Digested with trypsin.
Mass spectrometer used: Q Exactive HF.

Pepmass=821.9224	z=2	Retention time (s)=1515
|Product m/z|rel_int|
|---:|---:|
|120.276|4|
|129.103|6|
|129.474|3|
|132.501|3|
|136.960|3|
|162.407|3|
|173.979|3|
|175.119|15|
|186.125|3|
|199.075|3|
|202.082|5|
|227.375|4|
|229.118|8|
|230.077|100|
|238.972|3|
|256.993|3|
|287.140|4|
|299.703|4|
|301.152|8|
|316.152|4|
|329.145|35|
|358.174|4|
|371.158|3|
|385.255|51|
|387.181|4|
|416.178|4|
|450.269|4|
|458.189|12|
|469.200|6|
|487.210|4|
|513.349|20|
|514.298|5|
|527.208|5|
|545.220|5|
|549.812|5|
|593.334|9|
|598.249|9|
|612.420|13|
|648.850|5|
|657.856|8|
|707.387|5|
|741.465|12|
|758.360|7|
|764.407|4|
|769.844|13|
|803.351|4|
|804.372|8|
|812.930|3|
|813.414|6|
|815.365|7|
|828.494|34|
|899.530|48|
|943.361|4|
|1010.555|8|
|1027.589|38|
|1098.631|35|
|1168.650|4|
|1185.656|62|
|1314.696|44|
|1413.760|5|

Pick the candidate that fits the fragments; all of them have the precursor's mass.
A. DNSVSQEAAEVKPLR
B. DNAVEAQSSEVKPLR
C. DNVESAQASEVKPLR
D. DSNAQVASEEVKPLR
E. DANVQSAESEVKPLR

C, peptide DNVESAQASEVKPLR. Matched b and y ions per candidate: 10 for A, 11 for B, 23 for C, 6 for D and 8 for E.

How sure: 99%
Peak annotations: y1 at 175.12, a2 at 202.08, internal-VE at 229.12, b2 at 230.08, a3 at 301.15, internal-VES at 316.15, b3 at 329.15, internal-SAQA at 358.17, y3 at 385.26, internal-ESAQ at 416.18, y8(2+) at 450.27, b4 at 458.19, y4 at 513.35, y9(2+) at 514.30, b5-H2O at 527.21, b5 at 545.22, y10(2+) at 549.81, y11(2+) at 593.33, b6-H2O at 598.25, y5 at 612.42, y12-H2O(2+) at 648.85, y12(2+) at 657.86, y13(2+) at 707.39, y6 at 741.47, y14(2+) at 764.41, precursor-NH3(2+) at 813.41, y7 at 828.49, y8 at 899.53, y9-NH3 at 1010.56, y9 at 1027.59, y10 at 1098.63, y11 at 1185.66, y12 at 1314.70, y13 at 1413.76